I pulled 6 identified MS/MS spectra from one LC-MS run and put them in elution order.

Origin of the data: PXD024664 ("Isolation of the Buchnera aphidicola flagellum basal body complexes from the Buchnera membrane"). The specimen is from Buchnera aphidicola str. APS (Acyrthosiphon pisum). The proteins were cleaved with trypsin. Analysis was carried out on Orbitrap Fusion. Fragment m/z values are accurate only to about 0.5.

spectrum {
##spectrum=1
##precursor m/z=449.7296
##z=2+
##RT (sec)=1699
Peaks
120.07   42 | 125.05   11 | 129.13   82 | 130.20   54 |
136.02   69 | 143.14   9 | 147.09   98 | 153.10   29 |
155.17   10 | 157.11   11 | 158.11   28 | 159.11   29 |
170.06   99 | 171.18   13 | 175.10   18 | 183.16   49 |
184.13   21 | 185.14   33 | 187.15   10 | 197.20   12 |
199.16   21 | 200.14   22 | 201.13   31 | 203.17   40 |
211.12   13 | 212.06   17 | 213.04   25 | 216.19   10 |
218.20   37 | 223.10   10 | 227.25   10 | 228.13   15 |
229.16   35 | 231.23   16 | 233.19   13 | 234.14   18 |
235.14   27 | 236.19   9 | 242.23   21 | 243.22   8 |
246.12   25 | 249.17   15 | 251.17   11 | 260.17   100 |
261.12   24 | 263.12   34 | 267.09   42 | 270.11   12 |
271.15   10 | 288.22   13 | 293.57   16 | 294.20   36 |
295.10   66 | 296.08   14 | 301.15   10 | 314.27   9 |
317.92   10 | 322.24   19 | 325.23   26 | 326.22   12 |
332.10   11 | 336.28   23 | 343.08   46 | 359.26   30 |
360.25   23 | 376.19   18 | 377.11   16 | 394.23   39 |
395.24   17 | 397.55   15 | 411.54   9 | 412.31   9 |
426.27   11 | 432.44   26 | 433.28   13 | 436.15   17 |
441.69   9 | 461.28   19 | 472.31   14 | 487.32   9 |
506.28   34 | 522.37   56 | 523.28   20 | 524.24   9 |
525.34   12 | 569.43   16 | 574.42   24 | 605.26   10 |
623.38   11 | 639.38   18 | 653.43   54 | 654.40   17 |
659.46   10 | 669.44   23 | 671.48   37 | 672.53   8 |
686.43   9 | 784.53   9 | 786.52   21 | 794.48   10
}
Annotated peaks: y1 +K at 147.09 | y2 +L at 260.17 | y3 +V at 359.26 | y4 +Y at 522.37 | y5 +M at 653.43 | b2 +NM at 246.12 | b3 +M at 377.11 | y1-H2O at 129.13 | y2-H2O at 242.23 | b2-H2O at 228.13 | a2 at 218.20 | imm Y at 136.02 | y4 M+1 at 523.28 | y5 M+1 at 654.40
Matches:
#1 NMMYVLK - 0.99
Mods: none

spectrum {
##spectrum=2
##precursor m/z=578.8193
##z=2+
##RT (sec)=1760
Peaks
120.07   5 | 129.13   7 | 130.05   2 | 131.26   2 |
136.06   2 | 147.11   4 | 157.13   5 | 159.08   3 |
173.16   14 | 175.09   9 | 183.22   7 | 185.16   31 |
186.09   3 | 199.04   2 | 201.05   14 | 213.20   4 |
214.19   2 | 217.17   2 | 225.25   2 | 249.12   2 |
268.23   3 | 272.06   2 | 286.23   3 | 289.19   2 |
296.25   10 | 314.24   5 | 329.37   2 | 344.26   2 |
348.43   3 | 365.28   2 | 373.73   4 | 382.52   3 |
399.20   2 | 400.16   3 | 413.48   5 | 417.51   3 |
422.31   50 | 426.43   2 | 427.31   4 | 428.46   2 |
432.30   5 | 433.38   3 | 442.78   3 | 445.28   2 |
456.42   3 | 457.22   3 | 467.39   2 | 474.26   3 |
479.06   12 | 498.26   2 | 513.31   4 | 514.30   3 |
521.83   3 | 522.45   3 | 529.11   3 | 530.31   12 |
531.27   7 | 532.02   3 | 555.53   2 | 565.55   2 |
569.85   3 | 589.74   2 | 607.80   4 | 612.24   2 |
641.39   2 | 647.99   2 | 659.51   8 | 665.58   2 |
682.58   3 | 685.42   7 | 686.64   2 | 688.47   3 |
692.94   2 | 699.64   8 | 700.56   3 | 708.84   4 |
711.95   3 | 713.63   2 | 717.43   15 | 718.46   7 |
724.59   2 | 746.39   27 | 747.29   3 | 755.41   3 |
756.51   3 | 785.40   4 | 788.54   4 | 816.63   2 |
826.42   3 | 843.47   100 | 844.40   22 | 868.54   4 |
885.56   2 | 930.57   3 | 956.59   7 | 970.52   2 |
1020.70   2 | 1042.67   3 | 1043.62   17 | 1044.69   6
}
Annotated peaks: y1 +R at 175.09 | y2 +N at 289.19 | y4 +LQ at 530.31 | y5 +E at 659.51 | y6 +S at 746.39 | y7 +P at 843.47 | y7^2+ at 422.31 | y8 +L at 956.59 | y8^2+ at 479.06 | y9 +S at 1043.62 | b2 +IS at 201.05 | b3 +L at 314.24 | b5 +PS at 498.26 | b8 +ELQ at 868.54 | y1-H2O at 157.13 | y3-H2O at 399.20 | y5-H2O at 641.39 | y7-NH3 at 826.42 | b2-H2O at 183.22 | b3-H2O at 296.25 | a2 at 173.16 | a3 at 286.23 | y6 M+1 at 747.29 | y7 M+1 at 844.40 | y9 M+1 at 1044.69
Matches:
#1 ISLPSELQNR - 0.99
Mods: none

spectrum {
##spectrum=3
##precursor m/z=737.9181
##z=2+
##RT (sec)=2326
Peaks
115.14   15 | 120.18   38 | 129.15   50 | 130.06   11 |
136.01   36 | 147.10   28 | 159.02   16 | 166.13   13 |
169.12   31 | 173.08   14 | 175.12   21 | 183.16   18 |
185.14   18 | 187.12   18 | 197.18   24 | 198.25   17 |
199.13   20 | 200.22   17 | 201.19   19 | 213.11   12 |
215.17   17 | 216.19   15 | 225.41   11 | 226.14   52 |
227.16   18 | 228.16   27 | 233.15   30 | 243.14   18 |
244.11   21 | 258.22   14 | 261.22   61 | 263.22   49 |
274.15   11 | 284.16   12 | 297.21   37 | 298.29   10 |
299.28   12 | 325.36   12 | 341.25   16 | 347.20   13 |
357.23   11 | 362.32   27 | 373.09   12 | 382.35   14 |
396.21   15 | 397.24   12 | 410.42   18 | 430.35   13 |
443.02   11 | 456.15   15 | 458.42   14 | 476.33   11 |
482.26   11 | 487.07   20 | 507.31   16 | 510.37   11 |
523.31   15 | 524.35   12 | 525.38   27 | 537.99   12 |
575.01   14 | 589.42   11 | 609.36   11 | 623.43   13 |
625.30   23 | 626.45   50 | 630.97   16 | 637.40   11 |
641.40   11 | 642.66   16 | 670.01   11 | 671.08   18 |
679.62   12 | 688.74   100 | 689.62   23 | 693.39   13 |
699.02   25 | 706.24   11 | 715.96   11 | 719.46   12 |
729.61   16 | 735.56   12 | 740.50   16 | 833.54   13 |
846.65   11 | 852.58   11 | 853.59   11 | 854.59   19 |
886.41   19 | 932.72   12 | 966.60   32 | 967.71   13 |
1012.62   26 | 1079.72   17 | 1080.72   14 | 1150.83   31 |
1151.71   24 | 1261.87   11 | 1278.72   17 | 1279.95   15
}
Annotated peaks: y1 +K at 147.10 | y2 +N at 261.22 | y3 +T at 362.32 | y4 +Y at 525.38 | y5 +T at 626.45 | y7 +IL at 852.58 | y8 +N at 966.60 | y9 +L at 1079.72 | y10 +A at 1150.83 | y11 +Q at 1278.72 | y12^2+ +P at 688.74 | b2 +VP at 197.18 | b3 +Q at 325.36 | b4 +A at 396.21 | b6 +LN at 623.43 | y1-H2O at 129.15 | y4-H2O at 507.31 | y5-NH3 at 609.36 | b7-NH3 at 719.46 | b9-H2O at 932.72 | a2 at 169.12 | a3 at 297.21 | imm Y at 136.01 | y8 M+1 at 967.71 | y9 M+1 at 1080.72 | y10 M+1 at 1151.71
Matches:
#1 VPQALNILTYTNK - 0.99
Mods: none

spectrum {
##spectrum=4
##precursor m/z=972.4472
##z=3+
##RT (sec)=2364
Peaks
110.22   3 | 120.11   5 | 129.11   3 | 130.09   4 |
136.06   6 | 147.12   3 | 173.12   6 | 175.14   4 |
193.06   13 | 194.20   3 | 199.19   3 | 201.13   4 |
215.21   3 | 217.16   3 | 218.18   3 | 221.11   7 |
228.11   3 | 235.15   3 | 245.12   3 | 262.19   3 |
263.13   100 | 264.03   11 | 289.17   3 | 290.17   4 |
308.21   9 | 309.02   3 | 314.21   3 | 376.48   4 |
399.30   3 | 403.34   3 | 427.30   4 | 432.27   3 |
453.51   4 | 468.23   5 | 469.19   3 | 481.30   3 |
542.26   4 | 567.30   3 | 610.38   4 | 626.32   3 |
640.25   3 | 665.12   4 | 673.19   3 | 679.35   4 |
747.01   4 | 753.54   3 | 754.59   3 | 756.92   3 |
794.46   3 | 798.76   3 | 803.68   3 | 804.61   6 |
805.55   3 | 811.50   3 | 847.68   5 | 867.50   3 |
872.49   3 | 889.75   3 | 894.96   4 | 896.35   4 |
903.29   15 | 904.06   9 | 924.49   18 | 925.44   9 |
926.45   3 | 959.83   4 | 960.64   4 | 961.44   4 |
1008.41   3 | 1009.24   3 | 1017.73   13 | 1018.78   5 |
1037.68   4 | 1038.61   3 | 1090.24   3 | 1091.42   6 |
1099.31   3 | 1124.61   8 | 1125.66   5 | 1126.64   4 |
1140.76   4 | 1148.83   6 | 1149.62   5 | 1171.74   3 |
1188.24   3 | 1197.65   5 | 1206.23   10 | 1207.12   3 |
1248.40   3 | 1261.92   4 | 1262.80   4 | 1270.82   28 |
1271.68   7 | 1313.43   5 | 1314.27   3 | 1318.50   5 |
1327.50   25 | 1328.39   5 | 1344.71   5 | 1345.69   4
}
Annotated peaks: y2 +PF at 263.13 | b4 at 481.30 | b5 +E at 610.38 | b7 +SN at 811.50 | b16^2+ at 903.29 | b18^2+ +ID at 1017.73 | b21^2+ +FDD at 1206.23 | b22^2+ +E at 1270.82 | b23^2+ +I at 1327.50 | a2 at 215.21 | imm H at 110.22 | imm F at 120.11
Matches:
#1 IETHESNKDLTHSPSEIDFDDEIPF - 0.99
Mods: none

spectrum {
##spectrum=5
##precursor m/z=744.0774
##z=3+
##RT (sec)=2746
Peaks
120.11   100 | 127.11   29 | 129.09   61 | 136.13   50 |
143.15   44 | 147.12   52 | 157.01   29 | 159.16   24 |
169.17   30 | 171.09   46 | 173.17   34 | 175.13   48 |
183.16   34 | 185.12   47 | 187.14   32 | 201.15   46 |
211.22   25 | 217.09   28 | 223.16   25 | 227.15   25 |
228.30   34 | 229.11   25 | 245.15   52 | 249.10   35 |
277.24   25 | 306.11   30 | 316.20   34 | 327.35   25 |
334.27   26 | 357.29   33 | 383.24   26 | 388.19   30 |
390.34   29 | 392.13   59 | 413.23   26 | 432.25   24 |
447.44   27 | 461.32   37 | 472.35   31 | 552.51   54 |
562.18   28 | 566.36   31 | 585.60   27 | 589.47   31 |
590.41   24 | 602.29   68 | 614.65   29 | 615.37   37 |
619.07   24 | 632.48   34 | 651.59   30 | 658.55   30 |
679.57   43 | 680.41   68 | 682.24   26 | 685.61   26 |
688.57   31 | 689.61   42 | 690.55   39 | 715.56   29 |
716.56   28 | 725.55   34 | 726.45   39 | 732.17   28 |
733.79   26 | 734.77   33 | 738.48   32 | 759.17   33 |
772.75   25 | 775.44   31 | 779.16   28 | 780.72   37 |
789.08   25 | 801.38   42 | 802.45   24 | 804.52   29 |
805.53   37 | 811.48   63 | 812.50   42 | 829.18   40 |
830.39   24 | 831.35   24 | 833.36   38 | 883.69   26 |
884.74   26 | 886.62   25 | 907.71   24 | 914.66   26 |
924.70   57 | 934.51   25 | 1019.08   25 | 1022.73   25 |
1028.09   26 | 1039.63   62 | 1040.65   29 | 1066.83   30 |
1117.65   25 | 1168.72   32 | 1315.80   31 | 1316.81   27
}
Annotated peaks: y1 +K at 147.12 | y4 +SNI at 461.32 | y7 +NLL at 801.38 | y8 +L at 914.66 | y15^2+ at 833.36 | b2 +DE at 245.15 | b3 +A at 316.20 | b5 +LH at 566.36 | b6 +L at 679.57 | b11^2+ at 602.29 | b13^2+ +IL at 715.56 | b14^2+ +N at 772.75 | b15^2+ +L at 829.18 | y1-H2O at 129.09 | b2-H2O at 227.15 | a2 at 217.09 | precursor-H2O^3+ at 738.48 | y7 M+1 at 802.45
Matches:
#1 DEALHLTGTQHILNLLSNIK - 0.99
Mods: none

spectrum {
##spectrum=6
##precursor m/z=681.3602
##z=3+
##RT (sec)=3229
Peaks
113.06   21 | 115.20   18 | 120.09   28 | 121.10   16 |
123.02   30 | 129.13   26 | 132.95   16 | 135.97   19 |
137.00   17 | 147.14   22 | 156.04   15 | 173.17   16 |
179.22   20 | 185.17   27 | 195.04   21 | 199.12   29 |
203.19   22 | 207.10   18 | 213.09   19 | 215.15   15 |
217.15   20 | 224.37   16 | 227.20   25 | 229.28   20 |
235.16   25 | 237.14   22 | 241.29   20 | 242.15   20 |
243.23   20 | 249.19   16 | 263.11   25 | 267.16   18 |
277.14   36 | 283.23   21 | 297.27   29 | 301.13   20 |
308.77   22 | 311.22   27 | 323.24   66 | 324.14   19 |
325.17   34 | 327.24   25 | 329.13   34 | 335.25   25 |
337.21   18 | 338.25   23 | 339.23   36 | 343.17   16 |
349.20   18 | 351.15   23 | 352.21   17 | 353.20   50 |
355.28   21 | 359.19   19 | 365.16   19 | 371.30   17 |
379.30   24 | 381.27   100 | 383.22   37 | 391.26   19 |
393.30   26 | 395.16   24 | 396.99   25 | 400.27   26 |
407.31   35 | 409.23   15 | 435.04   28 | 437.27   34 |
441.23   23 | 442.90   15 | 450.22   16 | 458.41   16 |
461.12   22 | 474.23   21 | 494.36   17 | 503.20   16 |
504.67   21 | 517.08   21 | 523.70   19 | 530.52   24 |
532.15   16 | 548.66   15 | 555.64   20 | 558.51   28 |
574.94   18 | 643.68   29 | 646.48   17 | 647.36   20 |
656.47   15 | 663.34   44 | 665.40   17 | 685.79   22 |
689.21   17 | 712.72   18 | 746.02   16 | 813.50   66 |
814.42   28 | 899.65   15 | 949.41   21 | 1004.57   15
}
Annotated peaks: y1 +K at 147.14 | y5 at 646.48 | b2 +DS at 203.19 | b3 +R at 359.19 | b4 +D at 474.23 | b7 +PIE at 813.50 | b7^2+ at 407.31 | b7 M+1 at 814.42
Matches:
#1 DSRDPIEILDEIEKELK - 0.90
Mods: none